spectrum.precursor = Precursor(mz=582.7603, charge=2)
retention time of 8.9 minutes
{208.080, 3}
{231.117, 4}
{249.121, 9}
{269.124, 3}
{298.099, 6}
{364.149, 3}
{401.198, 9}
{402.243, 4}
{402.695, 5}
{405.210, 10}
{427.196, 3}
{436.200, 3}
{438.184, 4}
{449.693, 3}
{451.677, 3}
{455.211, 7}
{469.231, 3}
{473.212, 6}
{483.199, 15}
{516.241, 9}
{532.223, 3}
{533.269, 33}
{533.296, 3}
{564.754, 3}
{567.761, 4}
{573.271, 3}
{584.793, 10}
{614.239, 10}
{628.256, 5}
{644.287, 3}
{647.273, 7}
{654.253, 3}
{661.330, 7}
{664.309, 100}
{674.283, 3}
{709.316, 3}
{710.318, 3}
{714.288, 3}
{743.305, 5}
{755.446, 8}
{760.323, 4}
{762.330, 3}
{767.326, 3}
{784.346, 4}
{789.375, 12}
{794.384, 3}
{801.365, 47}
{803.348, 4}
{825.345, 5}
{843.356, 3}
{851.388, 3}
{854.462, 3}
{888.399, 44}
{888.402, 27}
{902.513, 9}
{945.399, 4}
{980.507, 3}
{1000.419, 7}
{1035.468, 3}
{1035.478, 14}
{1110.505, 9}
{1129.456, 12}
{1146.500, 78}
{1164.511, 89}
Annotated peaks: 249.121 a2 | 364.149 b3 | 405.210 y3 | 483.199 b4-H2O | 516.241 y4-NH3 | 533.269 y4 | 614.239 b5-H2O | 664.309 y5 | 784.346 y6-NH3 | 801.365 y6 | 888.399 y7 | 1035.468 y8 | 1164.511 parent
Putative peptide: EFSHMQTER
Match confidence: secure
Alternative assignments: none close
PTMs: none | Chemical formula: C48H73N15O17S | Precursor error: +2.7 ppm | Matched intensity: 52% | Neutral mass: 1163.506 Da

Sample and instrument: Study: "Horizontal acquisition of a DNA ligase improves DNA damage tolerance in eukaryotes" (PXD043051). The sample analysed here came from Adineta vaga. Digestion: trypsin. The data come from timsTOF Pro.